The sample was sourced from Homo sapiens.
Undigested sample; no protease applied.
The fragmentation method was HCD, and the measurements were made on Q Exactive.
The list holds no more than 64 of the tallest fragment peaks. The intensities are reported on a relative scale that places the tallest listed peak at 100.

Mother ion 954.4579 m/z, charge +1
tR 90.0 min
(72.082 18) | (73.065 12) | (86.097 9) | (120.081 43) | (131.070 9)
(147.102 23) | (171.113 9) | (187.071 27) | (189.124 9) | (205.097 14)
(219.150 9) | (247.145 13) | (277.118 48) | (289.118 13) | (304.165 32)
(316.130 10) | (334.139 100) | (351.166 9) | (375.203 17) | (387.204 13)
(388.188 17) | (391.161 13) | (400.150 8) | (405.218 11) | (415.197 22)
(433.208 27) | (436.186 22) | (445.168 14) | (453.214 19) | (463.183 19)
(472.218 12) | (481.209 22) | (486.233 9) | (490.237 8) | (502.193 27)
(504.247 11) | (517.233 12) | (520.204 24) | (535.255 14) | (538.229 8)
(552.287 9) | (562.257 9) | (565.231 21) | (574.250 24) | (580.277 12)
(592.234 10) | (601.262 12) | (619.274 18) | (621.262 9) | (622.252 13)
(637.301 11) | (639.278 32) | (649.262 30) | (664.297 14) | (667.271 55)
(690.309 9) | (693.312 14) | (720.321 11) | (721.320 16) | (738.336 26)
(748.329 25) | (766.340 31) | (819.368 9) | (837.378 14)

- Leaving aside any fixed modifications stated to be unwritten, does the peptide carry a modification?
  No, there is none to report.

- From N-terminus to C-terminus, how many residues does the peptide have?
  Residue count: 9.

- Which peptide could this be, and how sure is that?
  GEFEGFVAV, 99%

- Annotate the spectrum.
  72.082: immonium V
120.081: immonium F
171.113: y2-H2O+
187.071: b2+
189.124: y2+
304.165: int GFV
334.139: b3+
375.203: int GFVA
433.208: int EGFV
445.168: b4-H2O+
463.183: b4+
481.209: int FEGF
502.193: b5-H2O+
520.204: b5+
639.278: a6+
649.262: b6-H2O+
667.271: b6+
748.329: b7-H2O+
766.340: b7+
819.368: b8-H2O+
837.378: b8+

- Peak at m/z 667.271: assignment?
  What appears at m/z 667.271 is b6+, namely the first 6 residues (GEFEGF), charge 1+.

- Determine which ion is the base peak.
  The peak at m/z 334.139 is the ion b3+, which here means the first 3 residues (GEF), charge 1+.

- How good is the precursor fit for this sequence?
  Taking 954.4567 as the calculated m/z, the error equals +1.2 ppm.